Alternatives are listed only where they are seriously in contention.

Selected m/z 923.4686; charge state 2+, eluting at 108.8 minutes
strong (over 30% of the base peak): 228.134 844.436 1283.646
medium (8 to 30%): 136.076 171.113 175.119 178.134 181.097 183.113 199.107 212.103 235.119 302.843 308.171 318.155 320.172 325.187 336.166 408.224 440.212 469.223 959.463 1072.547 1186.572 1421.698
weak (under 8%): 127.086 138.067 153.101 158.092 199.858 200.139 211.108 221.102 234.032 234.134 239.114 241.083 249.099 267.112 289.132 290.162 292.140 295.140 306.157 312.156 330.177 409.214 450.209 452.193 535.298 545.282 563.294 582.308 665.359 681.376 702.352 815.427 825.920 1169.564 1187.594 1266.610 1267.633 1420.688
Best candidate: LNPTHPNIDYVLYMR - 99%
Molecular formula: C84H128N22O23S
Precursor error: -0.9 ppm
Share of listed intensity explained: 71%
Bond coverage: 12 of 14
Precursor neutral mass: 1844.923 Da
Residues whose order the peaks leave open: L1-N2, P6-N7
Fragment assignments: 136.076 is Imm-Y | 158.092 is y1-NH3 | 171.113 is int(PT-CO) | 175.119 is y1 | 181.097 is int(PT-H2O) | 199.107 is int(PT) | 200.139 is a2 | 211.108 is b2-NH3 | 212.103 is int(NP) | 221.102 is int(TH-H2O) | 228.134 is b2 | 235.119 is int(HP) | 239.114 is int(TH) | 289.132 is y2-NH3 | 306.157 is y2 | 318.155 is int(PTH-H2O) | 325.187 is b3 | 336.166 is int(PTH) | 408.224 is b4-H2O | 440.212 is int(PNID) | 450.209 is int(NPTH) | 452.193 is y3-NH3 | 469.223 is y3 | 535.298 is a5 | 545.282 is b5-H2O | 563.294 is b5 | 582.308 is y4 | 681.376 is y5 | 844.436 is y6 | 959.463 is y7 | 1072.547 is y8 | 1169.564 is y9-NH3 | 1266.610 is y10-NH3 | 1283.646 is y10 | 1420.688 is y11

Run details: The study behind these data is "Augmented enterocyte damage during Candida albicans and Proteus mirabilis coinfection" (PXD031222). The study's record names Candida albicans and Proteus mirabilis HI4320. Sample details: strain: HI4320; medium: KBM cell culture medium; treatment: none (unconditioned medium); time: 5 h. Digestion enzyme: trypsin. Run on Q Exactive HF.